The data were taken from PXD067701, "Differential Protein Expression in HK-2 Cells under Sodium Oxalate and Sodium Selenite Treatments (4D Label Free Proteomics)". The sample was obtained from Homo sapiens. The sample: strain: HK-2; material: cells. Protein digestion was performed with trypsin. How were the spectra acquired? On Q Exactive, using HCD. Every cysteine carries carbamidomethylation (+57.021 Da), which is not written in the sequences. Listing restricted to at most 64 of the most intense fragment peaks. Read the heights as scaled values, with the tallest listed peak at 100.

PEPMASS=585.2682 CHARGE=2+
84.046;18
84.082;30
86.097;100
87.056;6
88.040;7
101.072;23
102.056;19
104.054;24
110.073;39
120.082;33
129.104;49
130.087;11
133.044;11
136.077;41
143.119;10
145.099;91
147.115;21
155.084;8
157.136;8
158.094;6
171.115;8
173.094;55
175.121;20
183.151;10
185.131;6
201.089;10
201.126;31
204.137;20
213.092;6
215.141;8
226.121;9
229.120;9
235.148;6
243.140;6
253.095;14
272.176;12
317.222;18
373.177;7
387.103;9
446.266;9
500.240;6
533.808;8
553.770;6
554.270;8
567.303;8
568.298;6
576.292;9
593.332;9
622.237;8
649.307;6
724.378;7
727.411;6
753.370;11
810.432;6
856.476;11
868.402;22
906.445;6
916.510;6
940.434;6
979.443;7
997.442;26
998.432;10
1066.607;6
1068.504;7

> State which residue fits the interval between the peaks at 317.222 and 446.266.
The interval measures 129.044 and matches glutamate (E), residue mass 129.043.

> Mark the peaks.
y1 +K = 147.115 | y2 +G = 204.137 | y3 +L = 317.222 | y4 +E = 446.266 | y5 +F = 593.332 | y6 +C = 753.370 | y7 +D = 868.402 | y8 +E = 997.442 | b2 +TA = 173.094 | y1-H2O = 129.104 | y1-NH3 = 130.087 | b2-H2O = 155.084 | a2 = 145.099 | int(LG-CO) = 143.119 | int(LG) = 171.115 | int(AE) = 201.089 | E-H2O immonium = 84.046 | K-NH3 immonium = 84.082 | L/I immonium = 86.097 | D immonium = 88.040 | E immonium = 102.056 | F immonium = 120.082 | C(cam) immonium = 133.044

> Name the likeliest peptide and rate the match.
TAEDCFELGK
Confidence: very high
Other possibilities: -

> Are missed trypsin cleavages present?
No.

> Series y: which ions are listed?
y1, y2, y3, y4, y5, y6, y7 and y8.

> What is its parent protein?
Prolyl 4-hydroxylase subunit alpha-1 (P4HA1, P13674), residues 163 to 172.

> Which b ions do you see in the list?
b2.